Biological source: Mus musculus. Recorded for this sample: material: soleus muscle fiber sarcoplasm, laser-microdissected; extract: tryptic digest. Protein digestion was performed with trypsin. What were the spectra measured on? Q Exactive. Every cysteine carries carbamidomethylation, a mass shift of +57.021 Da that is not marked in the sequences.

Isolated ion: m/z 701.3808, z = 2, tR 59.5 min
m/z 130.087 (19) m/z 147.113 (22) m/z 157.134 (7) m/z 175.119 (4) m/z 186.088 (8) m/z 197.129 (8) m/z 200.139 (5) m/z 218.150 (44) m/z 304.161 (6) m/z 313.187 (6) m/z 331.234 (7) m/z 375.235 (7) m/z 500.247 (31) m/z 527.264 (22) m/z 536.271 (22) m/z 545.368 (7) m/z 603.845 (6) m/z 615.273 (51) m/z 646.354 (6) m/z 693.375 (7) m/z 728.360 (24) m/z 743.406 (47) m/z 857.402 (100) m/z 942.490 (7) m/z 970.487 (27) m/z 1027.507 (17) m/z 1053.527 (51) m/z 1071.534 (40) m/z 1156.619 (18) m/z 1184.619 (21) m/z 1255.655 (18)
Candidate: RDIDDLELTLAK (confident, 99%)
Theoretical neutral mass: 1400.7511 Da; Observed mass: 1400.747 Da
Assignments: 147.11 (y1 +K); 218.15 (y2 +A); 331.23 (y3 +L); 545.37 (y5 +LT); 500.25 (b4); 615.27 (b5 +D); 728.36 (b6 +L); 857.40 (b7 +E); 970.49 (b8 +L); 1071.53 (b9 +T); 536.27 (b9++); 1184.62 (b10 +L); 1255.66 (b11 +A); 130.09 (y1-NH3); 200.14 (y2-H2O); 1053.53 (b9-H2O); 527.26 (b9-H2O++); 942.49 (a8); 1156.62 (a10)